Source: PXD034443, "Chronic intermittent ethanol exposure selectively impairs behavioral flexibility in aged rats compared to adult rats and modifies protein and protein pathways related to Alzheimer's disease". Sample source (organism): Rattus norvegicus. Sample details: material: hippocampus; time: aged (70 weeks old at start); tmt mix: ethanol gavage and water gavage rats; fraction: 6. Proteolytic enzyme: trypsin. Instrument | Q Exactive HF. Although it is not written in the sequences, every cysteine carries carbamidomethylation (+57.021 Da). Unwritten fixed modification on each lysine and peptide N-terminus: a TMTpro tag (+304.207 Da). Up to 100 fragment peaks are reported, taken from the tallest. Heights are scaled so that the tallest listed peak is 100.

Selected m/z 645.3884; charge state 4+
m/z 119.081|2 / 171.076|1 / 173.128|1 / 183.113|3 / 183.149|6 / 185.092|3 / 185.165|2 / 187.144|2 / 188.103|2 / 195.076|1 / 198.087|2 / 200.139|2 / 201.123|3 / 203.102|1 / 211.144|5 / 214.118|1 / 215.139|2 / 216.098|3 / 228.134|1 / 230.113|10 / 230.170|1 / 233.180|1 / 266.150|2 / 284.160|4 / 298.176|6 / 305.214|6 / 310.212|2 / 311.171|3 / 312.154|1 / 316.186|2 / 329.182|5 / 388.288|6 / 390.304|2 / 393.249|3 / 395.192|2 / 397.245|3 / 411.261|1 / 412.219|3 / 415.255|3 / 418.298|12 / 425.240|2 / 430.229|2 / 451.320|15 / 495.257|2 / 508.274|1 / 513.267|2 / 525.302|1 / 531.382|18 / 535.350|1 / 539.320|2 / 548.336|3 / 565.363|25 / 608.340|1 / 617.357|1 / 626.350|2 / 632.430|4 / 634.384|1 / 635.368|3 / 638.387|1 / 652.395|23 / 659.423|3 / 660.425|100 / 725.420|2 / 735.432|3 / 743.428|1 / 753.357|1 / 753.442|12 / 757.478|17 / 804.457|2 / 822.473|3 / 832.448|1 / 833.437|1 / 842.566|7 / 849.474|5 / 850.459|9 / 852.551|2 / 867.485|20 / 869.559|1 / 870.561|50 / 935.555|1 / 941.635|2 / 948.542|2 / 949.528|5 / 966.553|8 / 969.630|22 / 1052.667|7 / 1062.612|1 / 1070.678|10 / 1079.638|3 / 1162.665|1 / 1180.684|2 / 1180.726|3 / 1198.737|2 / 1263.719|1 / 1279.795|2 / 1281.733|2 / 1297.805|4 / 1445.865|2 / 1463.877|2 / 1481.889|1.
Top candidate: LLEPLVTQVTTLVNTSNK (0.99)
Modifications: only the fixed ones; Chemical formula: C103[13C]14H202N24[15N]4O35; Error: +0.2 ppm; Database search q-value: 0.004; Measured neutral mass: 2577.524 Da; Stretches of unproven order: none
Ion assignments: 173.13 = internal VT-CO, 183.11 = internal VT-H2O, 183.15 = internal PL-CO, 185.09 = internal TT-H2O, 187.14 = internal TL-CO, 188.10 = internal NT-CO, 198.09 = internal NT-H2O, 200.14 = internal QV-CO, 201.12 = internal VT, 203.10 = internal TT, 211.14 = internal PL, 214.12 = internal VN, 215.14 = internal TL, 216.10 = internal NT, 228.13 = internal QV, 230.11 = internal TQ, 298.18 = internal TTL-H2O, 305.21 = whole tag, 310.21 = internal PLV, 311.17 = internal VTQ-H2O, 316.19 = internal TTL, 329.18 = internal VTQ, 390.30 = a1+, 411.26 = internal PLVT, 415.26 = internal VTTL, 418.30 = b1+, 425.24 = y5-H2O++, 430.23 = internal TQVT, 451.32 = y1+, 531.38 = b2+, 539.32 = internal PLVTQ, 548.34 = y2-NH3+, 565.36 = y2+, 632.43 = a3+, 634.38 = y3-H2O+, 635.37 = y3-NH3+, 638.39 = internal PLVTQV, 652.40 = y3+, 660.43 = b3+, 735.43 = y4-H2O+, 753.44 = y4+, 757.48 = b4+, 842.57 = a5+, 849.47 = y5-H2O+, 850.46 = y5-NH3+, 852.55 = b5-H2O+, 867.49 = y5+, 870.56 = b5+, 941.64 = a6+, 948.54 = y6-H2O+, 949.53 = y6-NH3+, 966.55 = y6+, 969.63 = b6+, 1052.67 = b7-H2O+, 1062.61 = y7-NH3+, 1070.68 = b7+, 1079.64 = y7+, 1162.67 = y8-H2O+, 1180.68 = y8+, 1180.73 = b8-H2O+, 1198.74 = b8+, 1263.72 = y9-H2O+, 1279.80 = b9-H2O+, 1281.73 = y9+, 1297.81 = b9+, 1481.89 = b11-H2O+